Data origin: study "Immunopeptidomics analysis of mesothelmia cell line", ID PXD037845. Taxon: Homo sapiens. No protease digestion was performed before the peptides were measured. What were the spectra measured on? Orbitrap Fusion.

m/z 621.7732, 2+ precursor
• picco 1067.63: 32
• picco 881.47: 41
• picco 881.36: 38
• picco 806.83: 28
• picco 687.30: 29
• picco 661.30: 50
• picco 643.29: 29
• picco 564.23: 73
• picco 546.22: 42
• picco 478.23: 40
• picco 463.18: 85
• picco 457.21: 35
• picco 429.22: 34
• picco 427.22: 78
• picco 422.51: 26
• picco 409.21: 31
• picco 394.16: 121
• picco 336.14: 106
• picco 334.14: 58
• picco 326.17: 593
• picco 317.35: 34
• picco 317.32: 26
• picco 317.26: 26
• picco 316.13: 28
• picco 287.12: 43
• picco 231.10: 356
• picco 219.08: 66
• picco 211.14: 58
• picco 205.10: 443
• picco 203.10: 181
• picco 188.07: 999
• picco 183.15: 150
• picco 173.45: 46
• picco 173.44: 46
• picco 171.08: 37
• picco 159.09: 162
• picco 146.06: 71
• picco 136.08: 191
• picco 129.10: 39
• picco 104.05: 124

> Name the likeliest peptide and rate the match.
1. TEYSTPIDMW: almost certain

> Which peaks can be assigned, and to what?
int(PID) = 326.17; y1 = 205.10; b2 = 231.10; imm Y = 136.08; a2 = 203.10; imm W = 159.09; int(PI-CO) = 183.15; imm M = 104.05; b3 = 394.16; y2 = 336.14; b4-H2O = 463.18; int(TPID) = 427.22; b5-H2O = 564.23; int(PI) = 211.14; y5 = 661.30; int(PIDM) = 457.21; y5-H2O = 643.29

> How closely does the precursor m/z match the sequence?
Theoretical m/z 621.7710; mass error +3.5 ppm.

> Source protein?
Cyclin-dependent kinase 18 (CDK18, Q07002), residues 316 to 325.

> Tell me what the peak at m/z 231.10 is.
mz=231.10; ion=b2; description=the first 2 residues (TE), charge 1+

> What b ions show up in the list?
b2 and b3.